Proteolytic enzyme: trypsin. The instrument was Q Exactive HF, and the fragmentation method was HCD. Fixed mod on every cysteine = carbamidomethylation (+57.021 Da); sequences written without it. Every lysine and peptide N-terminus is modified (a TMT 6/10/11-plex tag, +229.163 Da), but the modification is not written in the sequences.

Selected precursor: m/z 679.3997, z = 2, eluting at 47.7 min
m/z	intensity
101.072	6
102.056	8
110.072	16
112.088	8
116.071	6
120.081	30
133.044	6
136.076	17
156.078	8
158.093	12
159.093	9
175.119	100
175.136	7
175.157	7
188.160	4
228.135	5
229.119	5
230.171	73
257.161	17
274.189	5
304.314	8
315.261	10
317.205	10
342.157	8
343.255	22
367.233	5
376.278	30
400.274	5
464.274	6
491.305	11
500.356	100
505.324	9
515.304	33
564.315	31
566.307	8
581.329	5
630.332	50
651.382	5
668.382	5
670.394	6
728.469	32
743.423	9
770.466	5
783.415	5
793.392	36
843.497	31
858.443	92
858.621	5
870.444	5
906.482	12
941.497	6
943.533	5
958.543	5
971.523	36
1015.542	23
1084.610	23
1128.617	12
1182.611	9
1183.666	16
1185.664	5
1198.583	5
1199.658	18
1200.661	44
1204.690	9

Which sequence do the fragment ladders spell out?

Precursor: m/z 679.3997; charge: 2+; neutral mass: 1356.785 Da.

Take water plus a proton (19.018) as the start and read the y series from the C-terminus:
y1 175.119: +156.101 = R
y2 274.189: +99.070 = V
y4 500.356: +226.167 = possibly L/I + L/I
y6 728.469: +228.113 = a gap that may be D + L/I, or E + V, or M + P (this step gives no order)
y7 843.497: +115.028 = D
y9 1015.542: +172.045 = a gap that may be D + G (this step gives no order)
From the last y ion to the whole peptide (MH+): 342.25 = L/I with the terminal +229.16

b ladder, starting at 1.007 for a proton, read from the N-terminus:
b1 343.255: +342.248 = L/I with the terminal +229.16
b2 400.274: +57.019 = G
b3 515.304: +115.030 = D
b4 630.332: +115.028 = D
b5 743.423: +113.091 = L/I
b6 858.443: +115.020 = D
b7 971.523: +113.080 = L/I
b8 1084.610: +113.087 = L/I
Remaining mass between the last b ion and MH+ - H2O: 255.17 = a gap that may be R + V (this step gives no order)

With a calculated mass of 1356.782 Da, LGDDIDLIVR is the matched peptide. The mass differences alone cannot distinguish L from I.

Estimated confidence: confident
Annotation: {"175.119": "y1 +R", "274.189": "y2 +V", "500.356": "y4 +LI", "728.469": "y6 +ID", "843.497": "y7 +D", "1015.542": "y9 +GD", "343.255": "b1 +L", "400.274": "b2 +G", "515.304": "b3 +D", "630.332": "b4 +D", "743.423": "b5 +I", "858.443": "b6 +D", "971.523": "b7 +L", "1084.610": "b8 +I", "158.093": "y1-NH3", "257.161": "y2-NH3", "941.497": "y8-NH3", "315.261": "a1", "943.533": "a7", "670.394": "parent-H2O(2+)", "229.119": "int. DI", "112.088": "R-NH3 immonium", "230.171": "tag ion"}